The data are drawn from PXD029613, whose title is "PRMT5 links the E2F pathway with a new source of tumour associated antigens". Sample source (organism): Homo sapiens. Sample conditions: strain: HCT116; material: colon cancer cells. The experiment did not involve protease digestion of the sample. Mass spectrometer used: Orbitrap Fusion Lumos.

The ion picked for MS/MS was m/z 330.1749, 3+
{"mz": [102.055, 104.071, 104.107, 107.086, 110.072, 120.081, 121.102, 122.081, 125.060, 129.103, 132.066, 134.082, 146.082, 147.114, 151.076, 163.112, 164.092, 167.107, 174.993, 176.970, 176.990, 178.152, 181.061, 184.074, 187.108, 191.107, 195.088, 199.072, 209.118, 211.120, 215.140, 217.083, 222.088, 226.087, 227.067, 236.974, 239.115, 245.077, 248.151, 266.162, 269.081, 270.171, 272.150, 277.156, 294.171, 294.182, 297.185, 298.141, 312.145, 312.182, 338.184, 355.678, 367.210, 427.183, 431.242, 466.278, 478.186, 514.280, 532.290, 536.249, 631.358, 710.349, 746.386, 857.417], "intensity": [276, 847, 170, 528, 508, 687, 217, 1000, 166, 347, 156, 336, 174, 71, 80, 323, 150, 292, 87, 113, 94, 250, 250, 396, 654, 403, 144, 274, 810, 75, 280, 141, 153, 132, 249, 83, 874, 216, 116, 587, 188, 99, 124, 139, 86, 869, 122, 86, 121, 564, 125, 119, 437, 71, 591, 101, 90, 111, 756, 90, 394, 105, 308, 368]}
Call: LEDVTHKF (confidence 99%)
Modifications: none; Calculated mass: 987.5025 Da; Share of listed intensity explained: 32%; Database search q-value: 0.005; Order not shown by the fragments: L1-E2, K7-F8
Peak annotations: 294.18 (y2), 431.24 (y3), 532.29 (y4), 631.36 (y5), 746.39 (y6), 277.16 (y2-NH3), 514.28 (y4-H2O), 857.42 (y7-H2O), 215.14 (a2), 338.18 (int. VTH), 367.21 (int. THK), 466.28 (int. VTHK), 102.06 (imm E), 110.07 (imm H), 120.08 (imm F)